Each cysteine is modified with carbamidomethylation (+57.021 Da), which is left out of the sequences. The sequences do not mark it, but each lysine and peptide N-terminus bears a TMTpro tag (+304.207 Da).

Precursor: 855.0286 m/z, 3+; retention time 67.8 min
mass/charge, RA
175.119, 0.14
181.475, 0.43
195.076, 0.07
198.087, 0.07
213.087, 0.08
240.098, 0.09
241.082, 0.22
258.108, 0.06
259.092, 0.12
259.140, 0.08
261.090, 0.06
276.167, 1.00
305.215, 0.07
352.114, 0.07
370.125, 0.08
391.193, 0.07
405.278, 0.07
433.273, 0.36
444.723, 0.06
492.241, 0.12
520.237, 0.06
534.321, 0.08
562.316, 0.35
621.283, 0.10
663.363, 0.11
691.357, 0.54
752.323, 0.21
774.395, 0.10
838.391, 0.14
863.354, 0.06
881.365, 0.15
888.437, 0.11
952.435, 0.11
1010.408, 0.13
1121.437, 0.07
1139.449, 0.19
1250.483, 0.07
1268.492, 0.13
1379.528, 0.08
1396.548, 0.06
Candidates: {"QEEM(+15.99)NSQQEEEEMETDTR": "99%"}
Modifications: oxidation on M4; Elemental formula: C93[13C]7H160N26[15N]2O46S2; Theoretical neutral mass: 2562.0658 Da; Matched intensity: 84%; Taxon: Mus musculus; Order taken from the database: S6-Q7
Marked peaks: y_1+ at 175.119 | internal QE-H2O at 240.098 | internal EE-H2O at 241.082 | internal QE at 258.108 | internal EE at 259.092 | y_2-NH3+ at 259.140 | internal EM at 261.090 | y_2+ at 276.167 | intact tag at 305.215 | y_3+ at 391.193 | a_1+ at 405.278 | b_1+ at 433.273 | y_4+ at 492.241 | a_2+ at 534.321 | b_2+ at 562.316 | y_5+ at 621.283 | a_3+ at 663.363 | b_3+ at 691.357 | y_6+ at 752.323 | b_4-CH4SO+ at 774.395 | b_4+ at 838.391 | y_7+ at 881.365 | b_5-CH4SO+ at 888.437 | b_5+ at 952.435 | y_8+ at 1010.408 | y_9-H2O+ at 1121.437 | y_9+ at 1139.449 | y_10-H2O+ at 1250.483 | y_10+ at 1268.492 | y_11-NH3+ at 1379.528 | y_11+ at 1396.548

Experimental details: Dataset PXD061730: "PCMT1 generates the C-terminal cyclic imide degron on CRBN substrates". Species listed for the study: Homo sapiens and Mus musculus. Experimental condition: run type: fraction series; material: hippocampus; tmt channels: wild type and Crbn knockout mice (4 each); fraction: 4. enzyme=trypsin. Instrument: Orbitrap Eclipse (fragmentation by HCD).